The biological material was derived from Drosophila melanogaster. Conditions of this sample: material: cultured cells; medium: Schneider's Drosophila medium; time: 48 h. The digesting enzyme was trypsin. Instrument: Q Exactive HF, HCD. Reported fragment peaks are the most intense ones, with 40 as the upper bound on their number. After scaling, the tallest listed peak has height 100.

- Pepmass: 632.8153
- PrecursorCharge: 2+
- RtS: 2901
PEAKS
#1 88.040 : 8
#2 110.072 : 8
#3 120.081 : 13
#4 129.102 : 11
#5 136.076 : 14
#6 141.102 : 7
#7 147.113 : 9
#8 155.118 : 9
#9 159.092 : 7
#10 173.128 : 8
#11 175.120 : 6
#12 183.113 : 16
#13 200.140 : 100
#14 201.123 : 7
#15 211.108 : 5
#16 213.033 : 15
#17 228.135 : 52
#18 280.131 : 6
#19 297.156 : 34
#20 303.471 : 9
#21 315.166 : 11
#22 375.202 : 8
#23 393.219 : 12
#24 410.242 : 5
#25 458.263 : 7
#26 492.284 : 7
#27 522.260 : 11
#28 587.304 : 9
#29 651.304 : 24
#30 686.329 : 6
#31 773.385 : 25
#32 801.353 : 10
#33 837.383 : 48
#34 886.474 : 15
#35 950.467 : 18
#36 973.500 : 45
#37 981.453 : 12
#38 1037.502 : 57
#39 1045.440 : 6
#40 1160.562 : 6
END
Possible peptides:
* NLSLWEEM(+15.99)VK, probability 0.99
Monoisotopic mass: 1263.6169 Da; Precursor mass error: -0.7 ppm; Matched intensity: 78%; Bond coverage: 7 of 9; Species: Drosophila melanogaster; Observed mass: 1263.616 Da; Residues the ladder does not order: N1-L2, M8-V9
Peak identities:
ion	m/z
y1-H2O+	129.102
y1+	147.113
imm. W	159.092
int. LS-CO	173.128
int. LS-H2O	183.113
a2+	200.140
int. LS	201.123
b2-NH3+	211.108
b2+	228.135
b3-H2O+	297.156
b3+	315.166
y3+	393.219
b4-H2O+	410.242
y4-CH4SO+	458.263
y4+	522.260
y5-CH4SO+	587.304
y5+	651.304
y6-CH4SO+	773.385
y6+	837.383
y7-CH4SO+	886.474
y7+	950.467
y8-CH4SO+	973.500
y8+	1037.502